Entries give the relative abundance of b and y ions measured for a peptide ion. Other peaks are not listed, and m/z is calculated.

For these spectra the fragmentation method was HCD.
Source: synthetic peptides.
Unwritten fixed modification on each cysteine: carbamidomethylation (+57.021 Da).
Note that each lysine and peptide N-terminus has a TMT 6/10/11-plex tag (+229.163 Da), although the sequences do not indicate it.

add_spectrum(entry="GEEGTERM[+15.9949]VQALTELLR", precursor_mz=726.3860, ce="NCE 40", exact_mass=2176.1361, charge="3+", mz=[175.119, 288.203, 401.287, 416.234, 494.749, 530.330, 568.266, 617.800, 631.377, 673.385, 681.830, 717.348, 744.461, 773.890, 815.499, 824.414, 943.557, 988.490, 1042.625, 1135.525], intensity=[52, 9, 23, 25, 100, 15, 35, 6, 39, 2, 10, 5, 37, 2, 70, 5, 51, 38, 22, 7], ion=["y1", "y2", "y3", "b2", "b7²⁺", "y4", "b8²⁺", "b9²⁺", "y5", "y11²⁺", "b10²⁺", "b11²⁺", "y6", "b12²⁺", "y7", "b13²⁺", "y8", "b7", "y9", "b8"])

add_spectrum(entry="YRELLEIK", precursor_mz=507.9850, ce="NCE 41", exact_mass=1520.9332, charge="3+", mz=[245.184, 275.171, 339.692, 366.247, 376.276, 393.234, 396.234, 452.776, 489.360, 517.298, 549.335, 565.361, 573.840, 618.402, 678.377, 731.486, 791.461, 844.570, 904.545, 973.613, 1033.588, 1146.672], intensity=[1, 24, 25, 2, 100, 13, 16, 12, 75, 53, 6, 3, 6, 63, 6, 27, 7, 11, 6, 7, 31, 4], ion=["y2²⁺", "b2²⁺", "b3²⁺", "y4²⁺", "y1", "b1", "b4²⁺", "b5²⁺", "y2", "b6²⁺", "b2", "y7²⁺", "b7²⁺", "y3", "b3", "y4", "b4", "y5", "b5", "y6", "b6", "b7"])

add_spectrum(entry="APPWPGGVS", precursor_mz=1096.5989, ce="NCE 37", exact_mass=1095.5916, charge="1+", mz=[205.118, 301.207, 319.161, 398.260, 416.214, 495.313, 602.293, 681.392, 699.346, 796.399, 835.466, 892.488, 991.556], intensity=[1, 72, 2, 43, 82, 5, 19, 20, 11, 100, 1, 4, 1], ion=["y2", "b1", "y4", "b2", "y5", "b3", "y6", "b4", "y7", "y8", "b6", "b7", "b8"])

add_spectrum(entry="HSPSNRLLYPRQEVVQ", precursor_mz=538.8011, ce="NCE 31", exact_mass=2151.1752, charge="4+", mz=[147.076, 227.634, 246.145, 367.229, 454.261, 454.749, 517.630, 560.316, 567.833, 603.330, 636.353, 649.364, 669.376, 801.442, 849.968, 954.026], intensity=[43, 1, 8, 5, 2, 1, 2, 2, 2, 81, 94, 3, 100, 1, 3, 2], ion=["y1", "b2²⁺", "y2", "b1", "b2", "b6²⁺", "b11³⁺", "b12³⁺", "b8²⁺", "b13³⁺", "b14³⁺", "b9²⁺", "b15³⁺", "y13²⁺", "y14²⁺", "b14²⁺"])